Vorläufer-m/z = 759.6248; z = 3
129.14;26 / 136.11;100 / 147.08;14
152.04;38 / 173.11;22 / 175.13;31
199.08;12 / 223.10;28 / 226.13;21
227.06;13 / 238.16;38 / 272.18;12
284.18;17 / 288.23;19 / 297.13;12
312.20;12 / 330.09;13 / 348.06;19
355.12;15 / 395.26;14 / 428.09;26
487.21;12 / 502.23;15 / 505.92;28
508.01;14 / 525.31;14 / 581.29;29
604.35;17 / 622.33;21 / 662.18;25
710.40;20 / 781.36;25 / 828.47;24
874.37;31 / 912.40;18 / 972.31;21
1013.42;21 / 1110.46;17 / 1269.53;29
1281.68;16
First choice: S(ph)IS(ph)HPESGDPPTMAEGEGYR (prob. 60%); S(ph)ISHPES(ph)GDPPTMAEGEGYR (prob. 20%); SIS(ph)HPES(ph)GDPPTMAEGEGYR (prob. 15%)
The doubt is over which residue is modified.
From protein: Acyl-coenzyme A thioesterase 11 (Acot11, Q8VHQ9) | Position in protein: 25-44 | Precursor neutral mass: 2275.853 Da
Fragment ions (top candidate):
129.14;26 "?" / 136.11;100 "immonium Y" / 147.08;14 "?"
152.04;38 "?" / 173.11;22 "?" / 175.13;31 "y(1)+"
199.08;12 "?" / 223.10;28 "?" / 226.13;21 "?"
227.06;13 "?" / 238.16;38 "?" / 272.18;12 "?"
284.18;17 "?" / 288.23;19 "?" / 297.13;12 "?"
312.20;12 "?" / 330.09;13 "?" / 348.06;19 "?"
355.12;15 "?" / 395.26;14 "y(3)+" / 428.09;26 "?"
487.21;12 "b(4)-H3PO4+" / 502.23;15 "?" / 505.92;28 "?"
508.01;14 "?" / 525.31;14 "?" / 581.29;29 "y(5)+"
604.35;17 "y(11)++" / 622.33;21 "?" / 662.18;25 "y(12)++"
710.40;20 "y(6)+" / 781.36;25 "y(7)+" / 828.47;24 "b(16)-H3PO4++"
874.37;31 "?" / 912.40;18 "y(8)+" / 972.31;21 "b(9)-H3PO4+"
1013.42;21 "y(9)+" / 1110.46;17 "y(10)+" / 1269.53;29 "?"
1281.68;16 "?"

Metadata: The sample comes from Mus musculus. Tandem mass spectra were obtained on Orbitrap Fusion Lumos. Fragments were measured at unit resolution, so match them within 0.5 m/z.